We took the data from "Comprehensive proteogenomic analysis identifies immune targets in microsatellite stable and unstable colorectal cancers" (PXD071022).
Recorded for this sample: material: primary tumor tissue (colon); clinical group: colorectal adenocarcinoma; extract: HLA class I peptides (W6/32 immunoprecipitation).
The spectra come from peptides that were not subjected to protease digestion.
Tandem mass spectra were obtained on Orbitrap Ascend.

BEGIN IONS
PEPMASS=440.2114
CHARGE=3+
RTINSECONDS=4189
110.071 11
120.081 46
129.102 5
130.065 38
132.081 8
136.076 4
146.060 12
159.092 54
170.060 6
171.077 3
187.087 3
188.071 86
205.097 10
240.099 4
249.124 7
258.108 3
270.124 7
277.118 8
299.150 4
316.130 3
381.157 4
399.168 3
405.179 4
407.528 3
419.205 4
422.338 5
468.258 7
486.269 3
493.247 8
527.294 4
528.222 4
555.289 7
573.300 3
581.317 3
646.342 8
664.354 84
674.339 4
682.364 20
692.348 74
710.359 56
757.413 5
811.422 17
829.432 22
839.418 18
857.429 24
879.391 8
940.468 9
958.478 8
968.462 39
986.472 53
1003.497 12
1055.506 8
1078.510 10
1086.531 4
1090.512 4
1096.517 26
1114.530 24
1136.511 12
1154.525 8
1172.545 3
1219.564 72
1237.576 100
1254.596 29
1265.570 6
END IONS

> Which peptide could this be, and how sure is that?
1. ESLRSHFEQW [0.99]

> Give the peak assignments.
692.348 b6-H2O
710.359 b6
159.092 imm. W
986.472 b8
120.081 imm. F
968.462 b8-H2O
1096.517 b9-H2O
1114.530 b9
857.429 b7
829.432 a7
682.364 a6
839.418 b7-H2O
110.071 imm. H
205.097 y1
277.118 internal-FE
958.478 a8
468.258 b4-H2O
555.289 b5-H2O
249.124 internal-FE-CO
240.099 internal-EQ-H2O
1086.531 a9
405.179 internal-FEQ
1172.545 y9-NH3
486.269 b4
258.108 internal-EQ
316.130 y2-NH3
187.087 y1-H2O
573.300 b5

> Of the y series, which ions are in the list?
y1.